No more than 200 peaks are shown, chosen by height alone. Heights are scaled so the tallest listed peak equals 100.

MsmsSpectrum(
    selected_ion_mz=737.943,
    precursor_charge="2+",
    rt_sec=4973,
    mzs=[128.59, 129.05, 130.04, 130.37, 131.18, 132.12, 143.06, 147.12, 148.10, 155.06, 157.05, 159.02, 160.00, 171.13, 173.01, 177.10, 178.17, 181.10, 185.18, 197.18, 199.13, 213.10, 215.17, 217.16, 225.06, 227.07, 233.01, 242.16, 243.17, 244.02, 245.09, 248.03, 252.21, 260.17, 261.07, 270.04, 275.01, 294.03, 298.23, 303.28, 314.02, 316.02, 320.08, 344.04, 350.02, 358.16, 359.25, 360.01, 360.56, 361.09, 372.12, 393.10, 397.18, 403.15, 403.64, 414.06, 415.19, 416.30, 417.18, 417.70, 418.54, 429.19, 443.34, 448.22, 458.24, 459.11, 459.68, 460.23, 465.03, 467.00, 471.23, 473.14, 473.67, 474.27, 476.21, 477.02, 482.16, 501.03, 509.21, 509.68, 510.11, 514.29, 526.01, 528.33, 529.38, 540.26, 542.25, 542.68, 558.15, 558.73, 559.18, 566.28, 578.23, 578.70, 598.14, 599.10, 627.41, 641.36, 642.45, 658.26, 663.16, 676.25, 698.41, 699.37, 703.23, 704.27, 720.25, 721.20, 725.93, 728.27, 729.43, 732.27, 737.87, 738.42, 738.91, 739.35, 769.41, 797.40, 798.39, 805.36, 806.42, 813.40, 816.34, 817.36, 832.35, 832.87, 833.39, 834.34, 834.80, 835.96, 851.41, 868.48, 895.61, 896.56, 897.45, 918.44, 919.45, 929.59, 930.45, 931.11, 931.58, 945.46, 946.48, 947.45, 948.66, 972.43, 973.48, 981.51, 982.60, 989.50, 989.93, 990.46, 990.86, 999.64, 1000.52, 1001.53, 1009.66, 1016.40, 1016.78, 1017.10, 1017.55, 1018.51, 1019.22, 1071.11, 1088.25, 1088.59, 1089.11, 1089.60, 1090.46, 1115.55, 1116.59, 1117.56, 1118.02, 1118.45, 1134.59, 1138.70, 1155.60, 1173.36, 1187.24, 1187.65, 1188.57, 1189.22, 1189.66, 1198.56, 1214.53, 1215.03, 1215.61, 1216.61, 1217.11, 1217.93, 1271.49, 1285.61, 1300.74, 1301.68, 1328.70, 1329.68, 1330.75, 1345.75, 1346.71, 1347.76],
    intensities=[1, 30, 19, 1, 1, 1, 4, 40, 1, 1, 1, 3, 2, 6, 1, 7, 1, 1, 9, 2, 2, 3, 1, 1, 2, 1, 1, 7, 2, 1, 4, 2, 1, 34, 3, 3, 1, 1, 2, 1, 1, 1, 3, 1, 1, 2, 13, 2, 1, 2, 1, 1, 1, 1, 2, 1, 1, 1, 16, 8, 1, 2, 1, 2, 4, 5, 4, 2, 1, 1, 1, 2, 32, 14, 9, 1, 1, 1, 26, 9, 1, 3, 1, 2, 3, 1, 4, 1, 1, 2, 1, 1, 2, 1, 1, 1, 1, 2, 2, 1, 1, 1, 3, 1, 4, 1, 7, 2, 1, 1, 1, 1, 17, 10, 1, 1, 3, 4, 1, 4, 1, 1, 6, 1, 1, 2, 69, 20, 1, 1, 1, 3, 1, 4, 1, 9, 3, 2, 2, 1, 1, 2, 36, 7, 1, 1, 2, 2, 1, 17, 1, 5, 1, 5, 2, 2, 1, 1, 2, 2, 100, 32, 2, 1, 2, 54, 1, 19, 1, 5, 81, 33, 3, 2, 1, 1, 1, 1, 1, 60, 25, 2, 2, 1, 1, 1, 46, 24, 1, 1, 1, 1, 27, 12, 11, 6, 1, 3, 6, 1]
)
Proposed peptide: (+57.02)-FDRPFLIAVVLK (confidence 50%); else FD(+57.02)RPFLIAVVLK (confidence 15%); else anything else (confidence 35%)
The peaks do not settle the modification site.
Labelled peaks, taking the likeliest candidate: 129.05 (y1-H2O) | 147.12 (y1) | 177.10 (a1) | 242.16 (y2-H2O) | 260.17 (y2) | 320.08 (b2) | 359.25 (y3) | 417.18 (b6(2+)) | 459.11 (b3-NH3) | 473.67 (b7(2+)) | 476.21 (b3) | 477.02 (b3 M+1) | 509.21 (b8(2+)) | 529.38 (y5) | 642.45 (y6) | 703.23 (b5-NH3) | 704.27 (b5-NH3 M+1) | 720.25 (b5) | 721.20 (b5 M+1) | 805.36 (a6) | 816.34 (b6-NH3) | 817.36 (b6-NH3 M+1) | 833.39 (b6) | 834.34 (b6 M+1) | 918.44 (a7) | 929.59 (b7-NH3) | 930.45 (b7-NH3 M+1) | 946.48 (b7) | 947.45 (b7 M+1) | 989.50 (a8) | 999.64 (y9) | 1017.55 (b8) | 1018.51 (b8 M+1) | 1116.59 (b9) | 1117.56 (b9 M+1) | 1215.61 (b10) | 1216.61 (b10 M+1) | 1300.74 (a11) | 1328.70 (b11) | 1329.68 (b11 M+1)

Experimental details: The protease here was trypsin. Fragmentation was carried out by HCD. Fragment m/z values are accurate only to about 0.5.